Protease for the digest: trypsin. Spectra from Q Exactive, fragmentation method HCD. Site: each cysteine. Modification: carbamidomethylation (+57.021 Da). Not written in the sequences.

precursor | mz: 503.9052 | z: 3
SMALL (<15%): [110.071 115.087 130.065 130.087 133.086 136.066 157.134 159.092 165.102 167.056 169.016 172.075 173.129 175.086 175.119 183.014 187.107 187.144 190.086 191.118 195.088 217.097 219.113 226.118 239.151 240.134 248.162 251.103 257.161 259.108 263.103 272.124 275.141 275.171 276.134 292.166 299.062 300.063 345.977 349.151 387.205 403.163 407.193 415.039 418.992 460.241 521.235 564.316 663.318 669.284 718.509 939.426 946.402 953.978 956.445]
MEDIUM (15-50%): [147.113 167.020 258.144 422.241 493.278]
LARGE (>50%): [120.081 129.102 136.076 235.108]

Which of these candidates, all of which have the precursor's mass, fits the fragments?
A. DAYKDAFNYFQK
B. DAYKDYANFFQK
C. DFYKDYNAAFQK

Select C (DFYKDYNAAFQK). b and y ions with a match: 3 for A, 3 for B and 9 for C.

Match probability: 99%
Marked peaks: imm F = 120.08, y1-18 = 129.10, y1-17 = 130.09, imm Y = 136.08, y1 = 147.11, internal AF-28 = 191.12, internal AF = 219.11, a2 = 235.11, y2-18 = 257.16, y2-17 = 258.14, b2 = 263.10, y2 = 275.17, internal FQ = 276.13, internal YK = 292.17, internal YNA = 349.15, internal YKD = 407.19, y3 = 422.24, y4 = 493.28, internal KDYN = 521.24, y5 = 564.32, b5 = 669.28, y8-17 = 939.43, b7 = 946.40, y8 = 956.45